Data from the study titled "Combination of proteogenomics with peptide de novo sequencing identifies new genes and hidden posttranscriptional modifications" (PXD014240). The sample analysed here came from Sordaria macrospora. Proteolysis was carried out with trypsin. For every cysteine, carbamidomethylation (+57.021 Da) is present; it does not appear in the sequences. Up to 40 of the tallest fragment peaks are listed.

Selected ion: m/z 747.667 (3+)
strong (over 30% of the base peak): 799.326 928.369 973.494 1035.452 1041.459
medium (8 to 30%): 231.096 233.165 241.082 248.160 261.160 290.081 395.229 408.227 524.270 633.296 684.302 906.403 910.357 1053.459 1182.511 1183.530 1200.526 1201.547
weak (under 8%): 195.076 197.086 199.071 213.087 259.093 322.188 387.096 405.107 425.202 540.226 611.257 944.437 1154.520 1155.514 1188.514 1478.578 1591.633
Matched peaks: 231.096 is a2 | 233.165 is FI-CO internal | 241.082 is b2-H2O | 248.160 is y2 | 259.093 is b2 | 261.160 is FI internal | 290.081 is CE internal | 322.188 is LAH internal | 387.096 is EDC-H2O internal | 395.229 is y3 | 405.107 is EDC internal | 425.202 is b4-H2O | 524.270 is y4 | 540.226 is HLCE internal | 633.296 is b6-H2O | 684.302 is y5 | 799.326 is y6 | 906.403 is b8-H2O | 910.357 is y7-H2O | 928.369 is y7 | 1035.452 is b9-H2O | 1041.459 is y8 | 1053.459 is b9 | 1182.511 is b10-H2O | 1188.514 is y9 | 1200.526 is b10
Best hit: EEALAHLCEFIEDCEFTK
Estimated probability: 0.99
Modified residues: only the fixed ones
Chemical formula: C97H145N23O34S2
Calculated mass: 2239.9766 Da
Matched intensity: 79%
Cleavages seen: 9 of 17
Protein match: Coatomer subunit gamma (SMACR_05435, A0A8S8ZPL8)
Position in protein: 450-467
Protein's organism: Sordaria macrospora
Order taken from the database: A3-E9, T17-K18